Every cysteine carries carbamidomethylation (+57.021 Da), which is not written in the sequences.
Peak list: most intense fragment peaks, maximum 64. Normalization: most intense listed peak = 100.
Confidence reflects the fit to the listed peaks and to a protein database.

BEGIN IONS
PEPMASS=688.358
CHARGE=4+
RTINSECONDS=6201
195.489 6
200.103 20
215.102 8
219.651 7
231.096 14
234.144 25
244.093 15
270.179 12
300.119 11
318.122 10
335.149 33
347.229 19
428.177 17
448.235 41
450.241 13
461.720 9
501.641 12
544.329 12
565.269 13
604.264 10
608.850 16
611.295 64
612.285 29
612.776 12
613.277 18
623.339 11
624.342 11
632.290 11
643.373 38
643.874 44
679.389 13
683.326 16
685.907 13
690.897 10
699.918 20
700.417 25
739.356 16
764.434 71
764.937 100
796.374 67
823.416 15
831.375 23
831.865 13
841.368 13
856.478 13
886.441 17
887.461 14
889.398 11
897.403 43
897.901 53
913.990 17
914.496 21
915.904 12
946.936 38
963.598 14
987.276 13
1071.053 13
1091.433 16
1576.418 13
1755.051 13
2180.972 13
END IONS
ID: AQIHN[Deamidated]GILRLPAIEPSDQGQYLCR
Posterior probability: 95%
Alternatives: -
Monoisotopic mass: 2749.3970 Da | Matched intensity: 52% | Backbone bonds with an ion: 13 of 23 | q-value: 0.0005 | Taxon: Mus musculus | Order taken from the database: A1-Q2, I3-H4, G6-A12, P15-S16, C23-R24
Peaks accounted for:
  200.103 b2
  300.119 int(PSD)
  318.122 y2-NH3
  335.149 y2
  428.177 int(PSDQ)
  448.235 y3
  450.241 b4
  565.269 b5
  611.295 y4
  612.285 y10 2+
  643.373 b12 2+
  643.874 b12 2+ M+1
  699.918 b13 2+
  700.417 b13 2+ M+1
  739.356 y5
  764.434 b14 2+
  764.937 b14 2+ M+1
  796.374 y6
  856.478 b16 2+
  913.990 b17 2+
  914.496 b17 2+ M+1

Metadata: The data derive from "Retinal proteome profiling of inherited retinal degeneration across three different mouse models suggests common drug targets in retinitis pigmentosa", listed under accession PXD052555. Sampled organism(s): Mus musculus. Retinal proteomes of inherited retinal degeneration mouse models were compared with age- and sex-matched wild-type mice to find shared disease pathways and possible drug targets in retinitis pigmentosa. This set holds the rd10 cohort reared in darkness to postnatal day 28, then moved to cyclic light and sampled at postnatal day 38, with 6 rd10 and 6 wild-type retinas analysed by data-dependent acquisition. Conditions of this sample: material: retina; genotype: Pde6b rd10 homozygous; health: retinitis pigmentosa model; time: postnatal day 38; setting: dark rearing to postnatal day 28, then cyclic light rearing for 9 days; sex: female. Proteolysis: trypsin. The mass spectrometer used was Q Exactive, with HCD as the fragmentation method.